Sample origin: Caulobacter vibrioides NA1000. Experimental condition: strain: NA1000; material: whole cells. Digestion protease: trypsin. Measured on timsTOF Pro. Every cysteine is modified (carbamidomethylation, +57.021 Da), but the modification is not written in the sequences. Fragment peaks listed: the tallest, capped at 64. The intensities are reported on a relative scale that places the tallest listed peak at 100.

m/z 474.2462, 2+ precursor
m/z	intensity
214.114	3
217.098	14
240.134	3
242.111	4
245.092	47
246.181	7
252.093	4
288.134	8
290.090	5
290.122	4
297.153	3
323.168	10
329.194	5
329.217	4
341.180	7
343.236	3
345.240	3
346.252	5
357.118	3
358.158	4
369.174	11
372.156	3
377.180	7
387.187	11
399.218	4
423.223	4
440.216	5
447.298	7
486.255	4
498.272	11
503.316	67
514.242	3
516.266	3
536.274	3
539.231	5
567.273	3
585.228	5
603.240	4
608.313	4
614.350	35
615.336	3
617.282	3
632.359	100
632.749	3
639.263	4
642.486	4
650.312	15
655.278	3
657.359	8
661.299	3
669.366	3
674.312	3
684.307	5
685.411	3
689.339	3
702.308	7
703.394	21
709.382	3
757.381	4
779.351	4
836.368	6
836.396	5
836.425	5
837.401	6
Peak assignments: y6 at 632.359 | y5 at 503.316 | b2 at 245.092 | y6-H2O at 614.350 | y7 at 703.394 | a2 at 217.098 | internal EGTV at 387.187 | a3 at 288.134 | b7 at 702.308 | y2 at 246.181 | b6-H2O at 585.228 | b7-H2O at 684.307 | b6 at 603.240 | y6-NH3 at 615.336 | a7 at 674.312
Putative peptide: D[Dehydrated]FAEGTVVK
Chance of being right: 0.90
Lower-ranked matches: nothing close
Formula: C43H66N10O14; Theoretical neutral mass: 946.4760 Da; Mass error: +2.0 ppm; Bond coverage: 5 of 8; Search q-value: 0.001; Protein: 30S ribosomal protein S1 (CCNA_03702, A0A0H3CCW5); Measured neutral mass: 946.478 Da